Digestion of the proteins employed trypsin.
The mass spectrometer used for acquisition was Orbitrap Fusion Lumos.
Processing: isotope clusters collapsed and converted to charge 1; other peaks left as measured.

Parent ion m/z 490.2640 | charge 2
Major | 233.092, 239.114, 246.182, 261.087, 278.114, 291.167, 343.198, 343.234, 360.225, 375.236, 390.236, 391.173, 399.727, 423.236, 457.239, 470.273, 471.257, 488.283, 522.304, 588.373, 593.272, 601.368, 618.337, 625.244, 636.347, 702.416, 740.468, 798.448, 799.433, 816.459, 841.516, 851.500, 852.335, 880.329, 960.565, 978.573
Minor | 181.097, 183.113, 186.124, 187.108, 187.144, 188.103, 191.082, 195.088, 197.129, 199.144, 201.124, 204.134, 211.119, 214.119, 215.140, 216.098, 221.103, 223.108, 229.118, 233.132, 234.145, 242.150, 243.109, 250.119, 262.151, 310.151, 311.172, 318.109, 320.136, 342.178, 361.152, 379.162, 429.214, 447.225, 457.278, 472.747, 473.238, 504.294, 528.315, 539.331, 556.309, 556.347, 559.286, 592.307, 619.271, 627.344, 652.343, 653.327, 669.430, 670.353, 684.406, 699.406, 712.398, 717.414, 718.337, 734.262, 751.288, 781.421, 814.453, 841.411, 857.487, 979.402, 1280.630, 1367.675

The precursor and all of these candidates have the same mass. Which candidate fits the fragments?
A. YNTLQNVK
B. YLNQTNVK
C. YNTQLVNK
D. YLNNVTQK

Choice A, YNTLQNVK. Per candidate, the matched b and y ions number 8 for A, 3 for B, 6 for C and 1 for D.

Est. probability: 99%
Interpreted peaks:
mz,ion
246.182,y2
250.119,a2
261.087,b2-NH3
278.114,b2
342.178,int. QNV
343.198,y3-NH3
360.225,y3
361.152,b3-H2O
379.162,b3
399.727,y7-H2O++
457.239,int. NTLQ
470.273,y4-H2O
471.257,y4-NH3
488.283,y4
601.368,y5
684.406,y6-H2O
702.416,y6
798.448,y7-H2O
799.433,y7-NH3
816.459,y7